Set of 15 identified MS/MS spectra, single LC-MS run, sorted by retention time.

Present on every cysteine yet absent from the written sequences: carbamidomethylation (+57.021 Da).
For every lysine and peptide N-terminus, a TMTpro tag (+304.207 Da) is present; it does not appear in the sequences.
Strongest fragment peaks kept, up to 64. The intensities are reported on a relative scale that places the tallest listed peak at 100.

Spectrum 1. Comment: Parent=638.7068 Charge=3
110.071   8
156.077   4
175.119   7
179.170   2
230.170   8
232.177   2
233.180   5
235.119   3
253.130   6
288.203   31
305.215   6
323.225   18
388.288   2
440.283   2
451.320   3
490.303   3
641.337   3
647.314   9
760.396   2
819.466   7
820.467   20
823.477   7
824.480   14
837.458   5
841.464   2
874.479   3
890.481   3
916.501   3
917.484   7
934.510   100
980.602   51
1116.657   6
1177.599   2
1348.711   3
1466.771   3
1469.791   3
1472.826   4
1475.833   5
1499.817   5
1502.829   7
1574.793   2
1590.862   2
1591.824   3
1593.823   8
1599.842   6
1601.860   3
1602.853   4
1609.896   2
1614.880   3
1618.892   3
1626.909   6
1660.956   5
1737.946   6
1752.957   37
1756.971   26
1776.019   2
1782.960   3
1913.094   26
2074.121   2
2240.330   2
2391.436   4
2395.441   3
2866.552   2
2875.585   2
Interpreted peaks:
934.510 y8
980.602 b3
288.203 y2
647.314 internal-PPVTHD
110.071 imm(H)
917.484 y8-NH3
175.119 y1
305.215 intact tag
1626.909 b9
837.458 y7
641.337 y5
916.501 y8-H2O
1609.896 b9-NH3
1177.599 y10
Proposed peptides:
- KQDPPVTHDLR | confident, 99%
Formula: C72[13C]14H142N20[15N]4O24
Precursor error: +0.3 ppm
Share of listed intensity explained: 44%
Bond coverage: 6 of 10

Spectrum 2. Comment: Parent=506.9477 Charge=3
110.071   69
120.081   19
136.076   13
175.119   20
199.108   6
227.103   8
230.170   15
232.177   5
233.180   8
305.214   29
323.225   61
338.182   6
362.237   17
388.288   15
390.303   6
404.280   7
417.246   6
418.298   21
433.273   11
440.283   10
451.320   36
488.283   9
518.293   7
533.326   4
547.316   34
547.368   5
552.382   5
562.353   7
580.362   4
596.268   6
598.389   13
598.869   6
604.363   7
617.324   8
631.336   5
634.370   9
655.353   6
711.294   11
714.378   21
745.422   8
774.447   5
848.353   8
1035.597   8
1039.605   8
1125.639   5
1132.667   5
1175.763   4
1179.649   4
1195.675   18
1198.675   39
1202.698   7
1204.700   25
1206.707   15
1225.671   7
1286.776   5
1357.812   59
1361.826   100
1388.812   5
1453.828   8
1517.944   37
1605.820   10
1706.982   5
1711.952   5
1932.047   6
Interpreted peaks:
110.071 imm(H)
305.214 intact tag
175.119 y1
604.363 b3
518.293 y4
404.280 b1
417.246 y3
655.353 y5
533.326 b2
Proposed peptides:
- VEAM(+15.99)LHTLER | fairly confident, 90%
Formula: C59[13C]7H112N16[15N]2O20S
Precursor error: +1.1 ppm
Share of listed intensity explained: 16%
Bond coverage: 7 of 9

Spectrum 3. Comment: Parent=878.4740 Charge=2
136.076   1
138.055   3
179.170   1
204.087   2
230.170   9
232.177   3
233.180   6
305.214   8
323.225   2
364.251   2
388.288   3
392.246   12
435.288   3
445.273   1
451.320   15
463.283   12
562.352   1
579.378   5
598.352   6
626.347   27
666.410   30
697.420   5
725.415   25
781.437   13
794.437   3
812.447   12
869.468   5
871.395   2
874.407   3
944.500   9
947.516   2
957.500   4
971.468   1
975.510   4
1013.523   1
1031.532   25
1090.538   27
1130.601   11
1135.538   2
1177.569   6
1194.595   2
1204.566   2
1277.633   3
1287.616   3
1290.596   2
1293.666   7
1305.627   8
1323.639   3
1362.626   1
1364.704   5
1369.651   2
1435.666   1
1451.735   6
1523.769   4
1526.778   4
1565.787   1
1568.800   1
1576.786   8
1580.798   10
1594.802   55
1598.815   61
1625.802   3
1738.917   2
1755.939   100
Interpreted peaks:
1755.939 p
666.410 y3
1090.538 b7
626.347 b3
1031.532 y6
725.415 b4
451.320 y1
781.437 y4
463.283 b2
812.447 b5
392.246 b1
1130.601 y7
944.500 y5
305.214 intact tag
1305.627 b9
1293.666 y8
598.352 a3
1177.569 b8
1364.704 y9
579.378 y2
869.468 p-H2O^2
697.420 a4
975.510 b6
957.500 b6-H2O
794.437 b5-H2O
435.288 a2
1287.616 b9-H2O
1277.633 a9
947.516 a6
364.251 a1
562.352 y2-NH3
136.076 imm(Y)
445.273 b2-H2O
1013.523 y6-H2O
Proposed peptides:
- SAYVSYDSQK | confident, 99%
Formula: C66[13C]14H124N14[15N]4O25
Precursor error: -0.1 ppm
Share of listed intensity explained: 66%
Bond coverage: 9 of 9

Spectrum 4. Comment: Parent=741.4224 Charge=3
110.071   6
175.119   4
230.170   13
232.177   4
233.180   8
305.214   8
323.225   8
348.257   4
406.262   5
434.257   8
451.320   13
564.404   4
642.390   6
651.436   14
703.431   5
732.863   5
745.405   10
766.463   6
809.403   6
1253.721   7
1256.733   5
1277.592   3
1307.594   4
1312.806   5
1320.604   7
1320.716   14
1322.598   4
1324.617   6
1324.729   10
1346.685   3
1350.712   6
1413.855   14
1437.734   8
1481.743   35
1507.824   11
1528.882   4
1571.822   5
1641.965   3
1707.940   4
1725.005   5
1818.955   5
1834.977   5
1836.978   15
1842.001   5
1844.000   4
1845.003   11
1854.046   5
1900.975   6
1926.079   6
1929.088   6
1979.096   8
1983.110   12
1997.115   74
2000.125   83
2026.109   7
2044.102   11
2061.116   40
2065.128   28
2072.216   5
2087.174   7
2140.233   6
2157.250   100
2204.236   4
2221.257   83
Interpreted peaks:
651.436 y3
1413.855 y7
451.320 y1
1507.824 b8-CH4SO
745.405 b4-CH4SO
305.214 intact tag
434.257 b1
766.463 y4
809.403 b4
1312.806 y6
406.262 a1
1725.005 y10-CH4SO
1571.822 b8
1528.882 y8
1707.940 b10-CH4SO
564.404 y2
1641.965 y9
Proposed peptides:
- EM(+15.99)LDTNKDSLK | fairly confident, 90%
Formula: C77[13C]21H167N17[15N]6O31S
Precursor error: +0.4 ppm
Share of listed intensity explained: 15%
Bond coverage: 9 of 10

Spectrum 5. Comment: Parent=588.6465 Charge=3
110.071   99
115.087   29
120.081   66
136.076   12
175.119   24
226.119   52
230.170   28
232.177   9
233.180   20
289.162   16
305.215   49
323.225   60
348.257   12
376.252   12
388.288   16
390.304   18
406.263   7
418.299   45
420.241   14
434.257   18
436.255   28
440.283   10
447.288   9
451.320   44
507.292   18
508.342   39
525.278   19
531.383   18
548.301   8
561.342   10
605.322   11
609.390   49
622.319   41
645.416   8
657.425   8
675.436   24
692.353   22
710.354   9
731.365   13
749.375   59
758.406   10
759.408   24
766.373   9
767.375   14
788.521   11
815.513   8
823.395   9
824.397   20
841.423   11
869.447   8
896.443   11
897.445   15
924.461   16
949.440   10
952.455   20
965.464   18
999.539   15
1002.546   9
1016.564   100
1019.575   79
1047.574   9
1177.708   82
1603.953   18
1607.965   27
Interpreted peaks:
120.081 imm(F)
749.375 b5
305.215 intact tag
609.390 y3
451.320 y1
508.342 y2
692.353 b4
420.241 b1
731.365 b5-H2O
605.322 b3
896.443 b6
548.301 b2
Proposed peptides:
- DQGSGFCVTGK | confident, 99%
Formula: C63[13C]14H124N16[15N]4O24S
Precursor error: +0.4 ppm
Share of listed intensity explained: 24%
Bond coverage: 9 of 10

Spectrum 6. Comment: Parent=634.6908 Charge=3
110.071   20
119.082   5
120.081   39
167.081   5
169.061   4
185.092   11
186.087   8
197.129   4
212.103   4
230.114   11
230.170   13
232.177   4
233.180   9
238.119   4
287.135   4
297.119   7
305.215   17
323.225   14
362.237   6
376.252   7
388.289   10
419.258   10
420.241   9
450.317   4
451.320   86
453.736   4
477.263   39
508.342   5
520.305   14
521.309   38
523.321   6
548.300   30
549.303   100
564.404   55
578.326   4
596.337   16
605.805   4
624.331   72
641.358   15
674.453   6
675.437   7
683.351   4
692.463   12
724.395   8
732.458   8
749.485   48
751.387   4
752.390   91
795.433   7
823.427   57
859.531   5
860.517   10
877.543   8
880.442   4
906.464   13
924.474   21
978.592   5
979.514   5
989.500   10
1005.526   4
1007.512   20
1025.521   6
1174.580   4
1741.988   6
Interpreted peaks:
752.390 b4
451.320 y1
624.331 b3
823.427 b5
564.404 y2
749.485 y4
477.263 b2
120.081 imm(F)
924.474 b6
1007.512 b7-H2O
305.215 intact tag
596.337 a3
906.464 b6-H2O
692.463 y3
230.114 internal-TQ
860.517 y5-NH3
420.241 b1
724.395 a4
186.087 internal-QG
877.543 y5
732.458 y4-NH3
675.437 y3-NH3
795.433 a5
674.453 y3-H2O
1025.521 b7
978.592 y6
212.103 internal-TQ-H2O
287.135 internal-TQG
Proposed peptides:
- DGFQATTQGQLK | confident, 99%
Formula: C71[13C]14H138N18[15N]4O26
Precursor error: +0.1 ppm
Share of listed intensity explained: 63%
Bond coverage: 11 of 11

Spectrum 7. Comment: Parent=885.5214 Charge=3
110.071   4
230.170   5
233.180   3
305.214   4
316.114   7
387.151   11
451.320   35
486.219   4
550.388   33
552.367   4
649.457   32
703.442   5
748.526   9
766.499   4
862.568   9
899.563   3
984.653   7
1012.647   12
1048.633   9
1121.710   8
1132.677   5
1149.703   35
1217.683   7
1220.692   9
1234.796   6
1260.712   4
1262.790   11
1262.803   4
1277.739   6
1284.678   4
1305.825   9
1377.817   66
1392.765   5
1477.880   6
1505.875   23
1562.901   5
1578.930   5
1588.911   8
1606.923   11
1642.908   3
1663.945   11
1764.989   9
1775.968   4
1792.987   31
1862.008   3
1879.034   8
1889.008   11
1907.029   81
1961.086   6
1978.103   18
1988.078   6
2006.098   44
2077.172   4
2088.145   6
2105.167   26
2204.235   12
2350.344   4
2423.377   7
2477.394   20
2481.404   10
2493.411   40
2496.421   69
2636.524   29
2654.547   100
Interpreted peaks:
2654.547 p
1907.029 b14
1377.817 b9
2006.098 b15
1149.703 b7
451.320 y1
550.388 y2
649.457 y3
1792.987 b13
2105.167 b16
1505.875 b10
1978.103 a15
2204.235 b17
1012.647 b6
1663.945 b12
1262.790 b8
1606.923 b11
1889.008 b14-H2O
862.568 y5
1764.989 a13
1048.633 y7
748.526 y4
1121.710 a7
1879.034 a14
1588.911 b11-H2O
984.653 a6
1477.880 a10
1988.078 b15-H2O
2088.145 b16-NH3
1234.796 a8
1277.739 y9
1578.930 a11
1132.677 b7-NH3
703.442 b3
1392.765 y10
2077.172 a16
1260.712 y9-NH3
110.071 imm(H)
305.214 intact tag
1775.968 b13-NH3
899.563 b5
1642.908 y12
Proposed peptides:
- LERPVIHIDQTGENVVVK | confident, 99%
Formula: C106[13C]14H202N28[15N]4O34
Precursor error: +0.4 ppm
Share of listed intensity explained: 73%
Bond coverage: 14 of 17

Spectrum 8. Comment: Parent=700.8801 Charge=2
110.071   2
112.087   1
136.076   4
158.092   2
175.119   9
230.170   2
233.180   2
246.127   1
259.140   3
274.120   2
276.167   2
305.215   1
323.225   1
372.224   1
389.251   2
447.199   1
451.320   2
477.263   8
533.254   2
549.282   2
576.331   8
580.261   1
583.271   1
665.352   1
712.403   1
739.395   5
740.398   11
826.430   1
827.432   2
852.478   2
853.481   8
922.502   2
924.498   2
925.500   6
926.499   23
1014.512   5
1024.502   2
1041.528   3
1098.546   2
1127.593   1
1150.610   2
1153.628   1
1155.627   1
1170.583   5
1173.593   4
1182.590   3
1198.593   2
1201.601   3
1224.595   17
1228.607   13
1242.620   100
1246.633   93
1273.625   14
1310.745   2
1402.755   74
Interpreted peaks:
175.119 y1
576.331 b3
477.263 b2
739.395 b4
136.076 imm(Y)
259.140 y2-NH3
852.478 b5
549.282 y4
924.498 y7
389.251 y3
276.167 y2
158.092 y1-NH3
305.215 intact tag
372.224 y3-NH3
112.087 imm(R-NH3)
Proposed peptides:
- GDVYICLTR | fairly confident, 90%
Formula: C55[13C]7H102N14[15N]2O18S
Precursor error: +0.2 ppm
Share of listed intensity explained: 11%
Bond coverage: 7 of 8

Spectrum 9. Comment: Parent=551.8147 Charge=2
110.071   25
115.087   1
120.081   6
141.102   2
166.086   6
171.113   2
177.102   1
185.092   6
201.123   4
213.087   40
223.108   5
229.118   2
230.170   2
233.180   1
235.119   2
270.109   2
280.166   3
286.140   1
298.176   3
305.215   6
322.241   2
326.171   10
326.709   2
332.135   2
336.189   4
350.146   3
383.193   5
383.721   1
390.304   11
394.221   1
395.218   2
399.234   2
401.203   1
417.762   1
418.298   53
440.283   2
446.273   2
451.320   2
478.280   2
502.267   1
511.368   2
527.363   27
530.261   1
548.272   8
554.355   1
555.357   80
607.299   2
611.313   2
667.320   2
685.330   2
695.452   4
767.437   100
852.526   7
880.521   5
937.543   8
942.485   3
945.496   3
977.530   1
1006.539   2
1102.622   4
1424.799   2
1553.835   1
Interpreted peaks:
767.437 b4
555.357 b2
418.298 b1
213.087 internal-PD
527.363 a2
110.071 imm(H)
390.304 a1
326.171 internal-PDL
548.272 y5
937.543 b6
852.526 a5
185.092 internal-PD-CO
120.081 imm(F)
166.086 y1
305.215 intact tag
223.108 y2
880.521 b5
383.193 internal-PDLG
1102.622 p
201.123 internal-DL-CO
336.189 y3
350.146 internal-HPD
667.320 y6-H2O
229.118 internal-DL
171.113 internal-LG
685.330 y6
235.119 internal-HP
286.140 internal-DLG
530.261 y5-H2O
Proposed peptides:
- LHPDLGF | confident, 98%
Formula: C46[13C]7H80N10[15N]2O13
Precursor error: +0.5 ppm
Share of listed intensity explained: 88%
Bond coverage: 5 of 6

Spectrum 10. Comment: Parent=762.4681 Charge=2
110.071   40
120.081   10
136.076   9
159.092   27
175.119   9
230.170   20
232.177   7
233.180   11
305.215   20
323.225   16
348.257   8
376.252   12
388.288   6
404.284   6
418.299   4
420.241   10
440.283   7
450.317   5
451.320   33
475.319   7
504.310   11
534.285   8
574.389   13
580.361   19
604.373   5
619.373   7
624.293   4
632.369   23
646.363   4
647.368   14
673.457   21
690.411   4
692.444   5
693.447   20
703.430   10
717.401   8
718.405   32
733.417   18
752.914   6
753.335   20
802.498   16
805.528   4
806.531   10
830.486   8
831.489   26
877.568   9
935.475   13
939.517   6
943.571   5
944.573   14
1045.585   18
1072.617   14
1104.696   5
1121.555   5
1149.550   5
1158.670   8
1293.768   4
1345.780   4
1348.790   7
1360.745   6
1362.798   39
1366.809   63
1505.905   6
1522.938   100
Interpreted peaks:
451.320 y1
718.405 b4
831.489 b5
305.215 intact tag
693.447 y3
580.361 y2
944.573 b6
647.368 b3
806.531 y4
420.241 b1
877.568 y5
534.285 b2
619.373 a3
1104.696 y7
690.411 a4
Proposed peptides:
- DNLAILEK | confident, 99%
Formula: C56[13C]14H120N12[15N]4O20
Precursor error: +0.0 ppm
Share of listed intensity explained: 25%
Bond coverage: 7 of 7

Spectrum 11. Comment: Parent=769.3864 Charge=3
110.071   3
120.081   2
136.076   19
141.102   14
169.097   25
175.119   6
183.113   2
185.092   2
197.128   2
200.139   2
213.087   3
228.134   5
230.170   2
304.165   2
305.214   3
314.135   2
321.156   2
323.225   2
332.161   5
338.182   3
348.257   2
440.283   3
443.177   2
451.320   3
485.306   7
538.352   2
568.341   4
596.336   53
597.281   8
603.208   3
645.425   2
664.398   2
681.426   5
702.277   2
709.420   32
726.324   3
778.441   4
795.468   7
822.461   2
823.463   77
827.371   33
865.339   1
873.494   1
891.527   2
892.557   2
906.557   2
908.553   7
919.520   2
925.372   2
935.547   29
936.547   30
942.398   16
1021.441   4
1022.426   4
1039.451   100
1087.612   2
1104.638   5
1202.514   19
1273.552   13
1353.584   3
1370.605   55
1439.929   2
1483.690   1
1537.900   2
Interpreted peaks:
1039.451 y8
823.463 b4
1370.605 y11
596.336 b2
827.371 y6
709.420 b3
936.547 b5
169.097 internal-PA
136.076 imm(Y)
1202.514 y9
942.398 y7
141.102 internal-PA-CO
1273.552 y10
597.281 y4
795.468 a4
908.553 a5
175.119 y1
228.134 internal-LN
332.161 internal-PAY
1104.638 b7
681.426 a3
568.341 a2
1021.441 y8-H2O
1022.426 y8-NH3
726.324 y5
440.283 a1
213.087 internal-PD
305.214 intact tag
338.182 y2
1353.584 y11-NH3
603.208 internal-PDTEC
200.139 internal-LN-CO
443.177 internal-PDTE
702.277 internal-PDTECV
919.520 b5-NH3
314.135 internal-PDT
925.372 y7-NH3
185.092 internal-PD-CO
1087.612 b7-NH3
321.156 y2-NH3
1483.690 y12
Proposed peptides:
- YQLNLPAYPDTECVYR | confident, 99%
Formula: C98[13C]7H157N23[15N]2O31S
Precursor error: +0.0 ppm
Share of listed intensity explained: 88%
Bond coverage: 13 of 15

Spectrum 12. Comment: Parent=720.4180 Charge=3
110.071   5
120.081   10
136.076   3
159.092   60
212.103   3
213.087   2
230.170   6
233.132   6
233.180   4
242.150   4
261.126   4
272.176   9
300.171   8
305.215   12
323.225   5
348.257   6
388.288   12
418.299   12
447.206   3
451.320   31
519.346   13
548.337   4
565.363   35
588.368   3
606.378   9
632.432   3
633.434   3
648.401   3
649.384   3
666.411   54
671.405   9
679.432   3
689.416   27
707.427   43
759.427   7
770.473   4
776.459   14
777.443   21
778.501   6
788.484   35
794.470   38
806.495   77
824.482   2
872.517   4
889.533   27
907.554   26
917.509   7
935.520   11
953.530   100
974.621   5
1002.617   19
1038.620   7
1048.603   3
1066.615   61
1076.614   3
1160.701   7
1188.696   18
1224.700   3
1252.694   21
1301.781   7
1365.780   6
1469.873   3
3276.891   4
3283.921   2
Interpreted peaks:
953.530 b6
806.495 b5
1066.615 b7
159.092 imm(W)
666.411 y3
707.427 b4
794.470 y4
788.484 b5-H2O
565.363 y2
451.320 y1
889.533 b6-CH4SO
689.416 b4-H2O
907.554 y5
777.443 y10^2
1252.694 b8
1002.617 b7-CH4SO
1188.696 y7-H2O
776.459 y4-H2O
519.346 b2
305.215 intact tag
418.299 b1
935.520 b6-H2O
272.176 internal-LW-CO
606.378 b3
300.171 internal-LW
1038.620 a7
1301.781 b9-CH4SO
233.132 internal-M(+15.99)L-CO
1365.780 b9
778.501 a5
548.337 y2-NH3
261.126 internal-M(+15.99)L
242.150 internal-LQ
649.384 y3-NH3
1224.700 a8
447.206 internal-M(+15.99)LW
588.368 b3-H2O
679.432 a4
648.401 y3-H2O
1076.614 y6-NH3
1048.603 b7-H2O
Proposed peptides:
- LTSTVM(+15.99)LWLQTNK | confident, 99%
Formula: C85[13C]14H165N19[15N]4O27S
Precursor error: +0.2 ppm
Share of listed intensity explained: 88%
Bond coverage: 12 of 12

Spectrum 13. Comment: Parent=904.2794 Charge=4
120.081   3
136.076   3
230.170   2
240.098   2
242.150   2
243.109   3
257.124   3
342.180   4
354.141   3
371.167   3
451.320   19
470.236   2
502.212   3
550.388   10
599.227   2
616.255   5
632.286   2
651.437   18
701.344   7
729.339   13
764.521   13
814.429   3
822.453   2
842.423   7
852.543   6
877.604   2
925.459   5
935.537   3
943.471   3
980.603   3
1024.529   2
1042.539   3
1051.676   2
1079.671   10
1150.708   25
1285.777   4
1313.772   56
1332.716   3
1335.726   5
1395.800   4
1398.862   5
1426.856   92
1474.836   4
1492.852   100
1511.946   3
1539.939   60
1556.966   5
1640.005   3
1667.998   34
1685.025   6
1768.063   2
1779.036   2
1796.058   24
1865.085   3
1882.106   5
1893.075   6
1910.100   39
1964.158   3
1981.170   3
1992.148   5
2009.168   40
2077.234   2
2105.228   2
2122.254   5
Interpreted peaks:
1492.852 y10
1426.856 b7
1539.939 b8
1313.772 b6
2009.168 b12
1910.100 b11
1667.998 b9
1150.708 b5
1796.058 b10
451.320 y1
651.437 y3
764.521 y4
729.339 internal-PPFCNL
1079.671 b4
550.388 y2
852.543 b2
1893.075 b11-NH3
616.255 internal-PPFCN
2122.254 b13
1992.148 b12-NH3
1882.106 a11
1398.862 a7
1285.777 a6
1395.800 y9
342.180 internal-QNV
1474.836 y10-H2O
980.603 b3
136.076 imm(Y)
1981.170 a12
502.212 internal-PPFC
120.081 imm(F)
1640.005 a9
243.109 internal-QN
371.167 internal-QQN
257.124 internal-QQ
1511.946 a8
877.604 y5
1051.676 a4
1779.036 b10-NH3
2105.228 b13-NH3
1768.063 a10
632.286 internal-PFCNL
470.236 internal-QQNV
242.150 internal-IQ
Proposed peptides:
- KDQVAYLIQQNVIPPFCNLLTVK | confident, 99%
Formula: C148[13C]21H276N34[15N]6O43S
Precursor error: -0.1 ppm
Share of listed intensity explained: 90%
Bond coverage: 18 of 22

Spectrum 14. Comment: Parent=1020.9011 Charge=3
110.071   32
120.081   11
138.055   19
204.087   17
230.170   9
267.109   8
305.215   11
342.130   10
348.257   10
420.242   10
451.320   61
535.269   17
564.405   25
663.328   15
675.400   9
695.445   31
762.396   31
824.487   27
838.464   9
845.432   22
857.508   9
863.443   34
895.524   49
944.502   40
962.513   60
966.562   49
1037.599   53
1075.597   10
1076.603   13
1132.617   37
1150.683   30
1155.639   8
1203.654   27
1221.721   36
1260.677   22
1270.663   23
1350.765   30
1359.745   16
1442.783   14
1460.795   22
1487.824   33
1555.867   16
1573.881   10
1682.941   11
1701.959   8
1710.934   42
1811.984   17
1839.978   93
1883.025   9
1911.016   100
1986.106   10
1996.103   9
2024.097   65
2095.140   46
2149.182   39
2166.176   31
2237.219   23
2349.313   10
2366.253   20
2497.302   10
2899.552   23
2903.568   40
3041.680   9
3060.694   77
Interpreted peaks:
1911.016 b16
1839.978 b15
3060.694 p
2024.097 b17
451.320 y1
962.513 b6
1037.599 y7
966.562 y6
895.524 y5
2095.140 b18
1710.934 b14
944.502 b6-H2O
1132.617 b8
1221.721 y9
863.443 b5
1487.824 y11
110.071 imm(H)
762.396 b4
2166.176 b19
695.445 y3
1150.683 y8
1350.765 y10
824.487 y4
1203.654 b9
564.405 y2
2237.219 b20
1260.677 b10
845.432 b5-H2O
1460.795 b12
2366.253 b21
1811.984 a15
535.269 b2
1359.745 b11
1555.867 b13-H2O
663.328 b3
1442.783 b12-H2O
1076.603 b7 isotope
305.215 intact tag
1682.941 a14
1075.597 b7
1573.881 b13
1986.106 y17
420.242 b1
2497.302 b22
1883.025 a16
1996.103 a17
1701.959 y13
267.109 internal-HE
Proposed peptides:
- DDQVTVIGAGVTLHEALAAAEMLK | confident, 99%
Formula: C122[13C]14H228N30[15N]4O42S
Precursor error: -0.2 ppm
Share of listed intensity explained: 85%
Bond coverage: 23 of 23

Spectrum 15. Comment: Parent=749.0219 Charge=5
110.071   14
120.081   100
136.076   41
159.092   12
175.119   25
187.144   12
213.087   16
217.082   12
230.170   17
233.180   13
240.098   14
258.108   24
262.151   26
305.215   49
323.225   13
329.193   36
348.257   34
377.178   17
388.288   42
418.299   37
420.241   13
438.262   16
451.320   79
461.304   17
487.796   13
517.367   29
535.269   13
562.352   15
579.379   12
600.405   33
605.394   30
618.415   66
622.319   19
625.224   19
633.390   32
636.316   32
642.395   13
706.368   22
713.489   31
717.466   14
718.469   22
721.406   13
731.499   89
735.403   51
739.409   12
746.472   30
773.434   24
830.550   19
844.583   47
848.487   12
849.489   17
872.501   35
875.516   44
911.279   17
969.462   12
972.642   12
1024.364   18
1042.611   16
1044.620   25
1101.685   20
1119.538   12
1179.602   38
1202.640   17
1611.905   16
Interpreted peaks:
731.499 b4
451.320 y1
618.415 b3
305.215 intact tag
844.583 b5
1179.602 y7
418.299 b1
600.405 b3-H2O
713.489 b4-H2O
517.367 b2
1101.685 b7
1611.905 y8
562.352 y2-NH3
969.462 y5
739.409 y3
972.642 b6
579.379 y2
Proposed peptides:
- LVTLLQEVDTIEQETIKPLDDCQK | confident, 99%
Formula: C146[13C]21H281N33[15N]6O53S
Precursor error: -0.2 ppm
Share of listed intensity explained: 35%
Bond coverage: 13 of 23

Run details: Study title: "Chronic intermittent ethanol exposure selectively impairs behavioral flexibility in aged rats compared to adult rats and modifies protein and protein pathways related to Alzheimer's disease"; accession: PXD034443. The sample originates from Rattus norvegicus. Conditions of this sample: material: hippocampus; time: aged (70 weeks old at start); tmt mix: ethanol gavage and water gavage rats; fraction: 3. enzyme=trypsin. The measurements were made on Q Exactive HF.